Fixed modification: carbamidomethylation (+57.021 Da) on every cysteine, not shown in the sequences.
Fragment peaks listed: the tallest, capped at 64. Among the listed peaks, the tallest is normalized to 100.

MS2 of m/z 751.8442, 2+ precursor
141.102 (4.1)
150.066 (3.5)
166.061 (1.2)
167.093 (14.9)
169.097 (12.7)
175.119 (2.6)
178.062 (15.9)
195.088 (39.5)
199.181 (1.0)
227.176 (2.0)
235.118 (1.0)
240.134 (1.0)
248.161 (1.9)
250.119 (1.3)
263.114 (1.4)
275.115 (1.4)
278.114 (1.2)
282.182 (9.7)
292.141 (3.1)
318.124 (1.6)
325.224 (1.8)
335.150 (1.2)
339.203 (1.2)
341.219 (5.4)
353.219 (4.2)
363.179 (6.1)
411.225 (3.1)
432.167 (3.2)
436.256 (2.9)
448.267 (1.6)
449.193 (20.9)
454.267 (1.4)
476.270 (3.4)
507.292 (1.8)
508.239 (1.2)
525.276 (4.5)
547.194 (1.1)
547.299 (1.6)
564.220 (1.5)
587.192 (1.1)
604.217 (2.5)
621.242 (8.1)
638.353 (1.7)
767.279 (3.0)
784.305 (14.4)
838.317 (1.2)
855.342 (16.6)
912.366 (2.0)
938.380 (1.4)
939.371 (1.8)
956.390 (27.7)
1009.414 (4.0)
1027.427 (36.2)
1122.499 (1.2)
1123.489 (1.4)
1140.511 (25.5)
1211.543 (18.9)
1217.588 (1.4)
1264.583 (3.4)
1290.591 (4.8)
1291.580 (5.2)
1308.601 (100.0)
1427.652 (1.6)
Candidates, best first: {"GHPALATAYGDNCR": "almost certain, 99%"}
Mass error: +0.4 ppm; Intensity explained: 86%; Cleavages seen: 12 of 13; Order not fixed by the main ion series: G1-H2
Peak assignments:
| m/z | ion |
|---|---|
| 1308.60 | y12 |
| 195.09 | b2 |
| 1027.43 | y9 |
| 956.39 | y8 |
| 1140.51 | y10 |
| 449.19 | y3 |
| 1211.54 | y11 |
| 855.34 | y7 |
| 167.09 | a2 |
| 784.31 | y6 |
| 169.10 | int. PA |
| 282.18 | int. PAL |
| 621.24 | y5 |
| 363.18 | b4 |
| 1291.58 | y12-NH3 |
| 1290.59 | y12-H2O |
| 353.22 | int. PALA |
| 141.10 | int. PA-CO |
| 1009.41 | y9-H2O |
| 432.17 | y3-NH3 |
| 292.14 | b3 |
| 767.28 | y6-NH3 |
| 175.12 | y1 |
| 604.22 | y5-NH3 |
| 939.37 | y8-NH3 |
| 1427.65 | y13-H2O |
| 318.12 | y2-NH3 |
| 547.30 | b6 |
| 564.22 | y4 |
| 938.38 | y8-H2O |
| 454.27 | int. PALAT |
| 1123.49 | y10-NH3 |
| 1122.50 | y10-H2O |
| 335.15 | y2 |
| 838.32 | y7-NH3 |
| 547.19 | y4-NH3 |
| 235.12 | int. HP |

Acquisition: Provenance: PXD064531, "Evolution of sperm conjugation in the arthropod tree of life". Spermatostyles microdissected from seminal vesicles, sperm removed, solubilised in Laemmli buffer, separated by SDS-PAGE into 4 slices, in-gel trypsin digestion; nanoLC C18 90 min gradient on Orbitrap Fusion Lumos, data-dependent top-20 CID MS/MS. Sample details: organism: Cuerna striata; material: spermatostyles (pooled from several males); extract: SDS-PAGE gel slice, in-gel tryptic digest; fraction: gel slice 3. Cleavage enzyme: trypsin. The measurements were made on Orbitrap Fusion Lumos.